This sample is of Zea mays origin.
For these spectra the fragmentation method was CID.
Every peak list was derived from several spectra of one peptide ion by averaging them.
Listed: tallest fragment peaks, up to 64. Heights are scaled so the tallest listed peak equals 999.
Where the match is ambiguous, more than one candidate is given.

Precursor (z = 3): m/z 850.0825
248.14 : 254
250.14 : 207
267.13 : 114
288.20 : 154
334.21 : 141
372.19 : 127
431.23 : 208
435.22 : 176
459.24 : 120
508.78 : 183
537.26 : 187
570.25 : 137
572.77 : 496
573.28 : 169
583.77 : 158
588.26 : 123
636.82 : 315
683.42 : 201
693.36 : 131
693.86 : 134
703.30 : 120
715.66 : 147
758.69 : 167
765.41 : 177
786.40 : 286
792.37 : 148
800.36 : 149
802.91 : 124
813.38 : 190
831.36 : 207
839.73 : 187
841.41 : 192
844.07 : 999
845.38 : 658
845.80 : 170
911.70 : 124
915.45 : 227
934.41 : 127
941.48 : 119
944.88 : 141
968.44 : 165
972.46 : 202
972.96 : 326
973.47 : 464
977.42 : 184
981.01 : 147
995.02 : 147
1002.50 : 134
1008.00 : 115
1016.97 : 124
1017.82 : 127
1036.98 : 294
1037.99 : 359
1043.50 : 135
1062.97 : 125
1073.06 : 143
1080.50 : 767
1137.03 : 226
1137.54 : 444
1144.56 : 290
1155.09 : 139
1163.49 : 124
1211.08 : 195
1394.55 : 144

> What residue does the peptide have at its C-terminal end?
R (arginine).

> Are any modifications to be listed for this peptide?
Reportable modification: yes; carbamidomethylation on C17.

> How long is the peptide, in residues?
Number of residues: 20.

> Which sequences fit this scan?
QFLSENEEWLKPYAAFC[Carbamidomethyl]FLR, 99%

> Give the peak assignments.
248.14: a2, 288.20: y2, 372.19: b3-NH3, 572.77: y9^2+, 573.28: y9^2+ M+1, 588.26: b5-NH3, 636.82: y10^2+, 693.36: y11^2+, 693.86: y11^2+ M+1, 786.40: y12^2+, 813.38: y6, 831.36: b7-NH3, 844.07: precursor-H2O^3+, 915.45: y14^2+, 968.44: b16-H2O^2+, 972.46: y15^2+, 972.96: y15^2+ M+1, 973.47: y15^2+ M+2, 977.42: b8, 1036.98: y16^2+, 1080.50: y17^2+, 1137.03: y18^2+, 1137.54: y18^2+ M+1, 1144.56: y9, 1163.49: b9

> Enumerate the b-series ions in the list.
b8 and b9.

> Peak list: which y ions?
y2, y6, y9, y10, y11, y12, y14, y15, y16, y17 and y18.

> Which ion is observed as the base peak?
The ion precursor-H2O^3+ gives the peak at m/z 844.07; it corresponds to the whole peptide after loss of water.

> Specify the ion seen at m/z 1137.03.
m/z 1137.03 is assigned as y18^2+, that is, the last 18 residues (LSENEEWLKPYAAFCFLR), charge 2+.